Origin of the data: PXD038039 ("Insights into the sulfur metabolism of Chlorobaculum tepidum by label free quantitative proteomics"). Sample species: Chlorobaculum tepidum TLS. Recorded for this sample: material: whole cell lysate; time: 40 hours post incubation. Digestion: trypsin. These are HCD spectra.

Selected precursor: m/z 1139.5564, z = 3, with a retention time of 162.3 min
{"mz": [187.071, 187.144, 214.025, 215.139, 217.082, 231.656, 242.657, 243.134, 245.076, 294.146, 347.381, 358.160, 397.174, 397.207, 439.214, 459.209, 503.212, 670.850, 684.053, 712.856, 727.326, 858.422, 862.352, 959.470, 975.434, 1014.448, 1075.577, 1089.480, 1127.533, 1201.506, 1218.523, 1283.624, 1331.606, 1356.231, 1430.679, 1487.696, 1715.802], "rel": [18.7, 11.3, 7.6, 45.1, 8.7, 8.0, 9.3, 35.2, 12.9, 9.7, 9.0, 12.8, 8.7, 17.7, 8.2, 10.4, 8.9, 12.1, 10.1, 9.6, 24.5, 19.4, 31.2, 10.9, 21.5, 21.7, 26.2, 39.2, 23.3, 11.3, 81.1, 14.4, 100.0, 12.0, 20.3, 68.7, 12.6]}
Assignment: ELATSNEIKGDVTTLEDLGVIENLREQEDEG
Match confidence: probable
Modified residues: none
Bonds covered: 10 of 30
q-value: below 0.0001
Protein match: Acetyl-coenzyme A synthetase (acsA, Q8KBY0)
Species: Chlorobaculum tepidum
Residues the ladder does not order: E1-L2, A3-I8, K9-E16, D17-L18, R25-G31
Annotation:
mz,ion
862.352,y7
975.434,y8
1089.480,y9
1218.523,y10
1331.606,y11
1430.679,y12
1487.696,y13
1715.802,y15
243.134,b2
858.422,b8
187.071,y2-H2O
1201.506,y10-NH3
397.207,b4-H2O
727.326,b7-H2O
215.139,a2
217.082,int(ED-CO)
245.076,int(ED)
358.160,int(LED)
459.209,int(TLED)